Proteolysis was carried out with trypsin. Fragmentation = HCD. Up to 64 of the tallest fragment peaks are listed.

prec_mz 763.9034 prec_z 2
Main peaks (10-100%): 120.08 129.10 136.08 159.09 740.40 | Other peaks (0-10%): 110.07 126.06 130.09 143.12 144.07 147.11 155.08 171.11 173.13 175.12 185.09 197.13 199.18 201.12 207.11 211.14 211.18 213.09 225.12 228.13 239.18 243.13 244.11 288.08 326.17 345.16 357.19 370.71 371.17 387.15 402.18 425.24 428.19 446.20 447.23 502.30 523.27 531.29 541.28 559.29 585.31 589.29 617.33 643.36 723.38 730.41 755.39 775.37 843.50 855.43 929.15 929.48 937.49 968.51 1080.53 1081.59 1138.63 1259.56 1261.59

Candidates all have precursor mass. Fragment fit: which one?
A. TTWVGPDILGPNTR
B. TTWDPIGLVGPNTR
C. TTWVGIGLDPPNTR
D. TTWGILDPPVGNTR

D (TTWGILDPPVGNTR).

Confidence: near certain
Peak labels:
internal-GI-CO 143.12
Imm-W 159.09
internal-GI 171.11
y(1)+ 175.12
b(2)-H2O+ 185.09
internal-PV 197.13
internal-WG 244.11
internal-TWG 345.16
internal-WGI 357.19
y(7)++ 370.71
b(3)-H2O+ 371.17
b(4)-H2O+ 428.19
b(4)+ 446.20
y(4)+ 447.23
a(5)+ 531.29
b(5)-H2O+ 541.28
b(5)+ 559.29
y(6)+ 643.36
y(7)-NH3+ 723.38
y(7)+ 740.40
precursor-NH3++ 755.39
y(8)+ 855.43
y(9)+ 968.51
y(10)+ 1081.59
y(11)+ 1138.63
Another precursor seems to contribute: DPIVIGVTVEAGQVK [z=2] - y(1)+ 147.11, b(2)+ 213.09, b(3)+ 326.17, b(4)+ 425.24, y(5)+ 502.30, y(7)+ 730.41